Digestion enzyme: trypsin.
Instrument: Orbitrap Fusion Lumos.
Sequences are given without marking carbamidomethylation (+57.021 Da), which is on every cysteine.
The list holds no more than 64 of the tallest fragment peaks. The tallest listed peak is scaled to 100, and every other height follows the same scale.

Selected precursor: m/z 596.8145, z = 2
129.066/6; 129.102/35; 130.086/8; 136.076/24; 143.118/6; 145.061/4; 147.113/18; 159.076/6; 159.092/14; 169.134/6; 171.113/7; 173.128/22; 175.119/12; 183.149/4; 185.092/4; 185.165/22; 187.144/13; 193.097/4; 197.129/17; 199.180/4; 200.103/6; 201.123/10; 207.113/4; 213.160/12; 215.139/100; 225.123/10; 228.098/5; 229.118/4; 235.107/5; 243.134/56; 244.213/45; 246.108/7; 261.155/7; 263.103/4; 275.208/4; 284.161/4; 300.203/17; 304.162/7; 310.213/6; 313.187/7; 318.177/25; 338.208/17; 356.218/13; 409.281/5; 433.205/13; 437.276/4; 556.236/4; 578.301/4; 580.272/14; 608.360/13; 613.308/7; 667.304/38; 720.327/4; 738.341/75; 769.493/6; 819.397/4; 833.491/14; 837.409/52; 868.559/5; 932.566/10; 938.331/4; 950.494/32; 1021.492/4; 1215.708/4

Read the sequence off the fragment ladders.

Converting the precursor at m/z 596.8145 (2+) to neutral mass gives 1191.614 Da.

y series, read from the C-terminus, beginning at water plus a proton (19.018):
y1 147.113: +128.095 = K
y2 261.155: +114.042 = N
y3 318.177: +57.022 = G
y4 433.205: +115.028 = D
y5 580.272: +147.067 = F
y6 667.304: +87.032 = S
y7 738.341: +71.037 = A
y8 837.409: +99.068 = V
y9 950.494: +113.085 = L/I
From the last y ion to the whole peptide (MH+): 242.13 = possibly E + L/I, or K + N

Beginning at a proton (1.007), read the b ions from the N-terminus:
b2 243.134: +242.127 = possibly E + L/I, or K + N
b3 356.218: +113.084 = L/I

Combined: {242.127}LVASFDGNK. These steps give only the mass of each gap. L = Leu or Ile.

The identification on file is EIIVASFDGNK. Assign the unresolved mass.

- EI: calculated 242.127, observed 242.127
Peptide mass: 1191.614 Da (calculated).

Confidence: 0.99
Explained peaks:
129.102  y(1)-H2O
130.086  y(1)-NH3
143.118  int VA-CO
147.113  y(1)
159.076  int AS
171.113  int VA
185.165  int IV-CO
207.113  int SF-CO
213.160  int IV
215.139  a(2)
225.123  b(2)-H2O
235.107  int SF
243.134  b(2)
261.155  y(2)
263.103  int FD
318.177  y(3)
338.208  b(3)-H2O
356.218  b(3)
433.205  y(4)
437.276  b(4)-H2O
580.272  y(5)
667.304  y(6)
720.327  y(7)-H2O
738.341  y(7)
819.397  y(8)-H2O
837.409  y(8)
950.494  y(9)